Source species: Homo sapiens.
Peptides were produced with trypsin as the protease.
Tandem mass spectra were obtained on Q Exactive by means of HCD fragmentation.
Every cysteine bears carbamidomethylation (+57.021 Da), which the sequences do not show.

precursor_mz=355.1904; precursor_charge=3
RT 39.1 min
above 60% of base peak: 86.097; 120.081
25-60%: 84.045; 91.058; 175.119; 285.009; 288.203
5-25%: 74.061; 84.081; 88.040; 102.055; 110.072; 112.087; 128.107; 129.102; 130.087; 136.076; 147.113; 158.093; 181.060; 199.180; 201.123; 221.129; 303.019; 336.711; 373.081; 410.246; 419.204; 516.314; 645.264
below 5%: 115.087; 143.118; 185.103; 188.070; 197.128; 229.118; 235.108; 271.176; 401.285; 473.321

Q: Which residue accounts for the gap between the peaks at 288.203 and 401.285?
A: Measured gap 113.082 versus residue mass 113.084: a match to leucine or isoleucine (L/I).

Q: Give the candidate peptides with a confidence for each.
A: EDFRDLIR
How sure: almost certain

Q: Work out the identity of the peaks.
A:
- 84.045: imm(E-H2O)
- 86.097: imm(L/I)
- 88.040: imm(D)
- 102.055: a1+
- 112.087: imm(R-NH3)
- 120.081: imm(F)
- 158.093: y1-NH3+
- 175.119: y1+
- 201.123: int(DL-CO)
- 229.118: int(DL)
- 271.176: y2-NH3+
- 288.203: y2+
- 336.711: y5++
- 401.285: y3+
- 410.246: y6++
- 419.204: int(DFR)
- 516.314: y4+
- 645.264: b5-H2O+

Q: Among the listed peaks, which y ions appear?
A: y1, y2, y3, y4, y5 and y6.

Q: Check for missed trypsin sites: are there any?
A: It contains 1, located after R4.

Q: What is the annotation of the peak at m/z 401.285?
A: m/z 401.285 = y3+; the last 3 residues (LIR), charge 1+.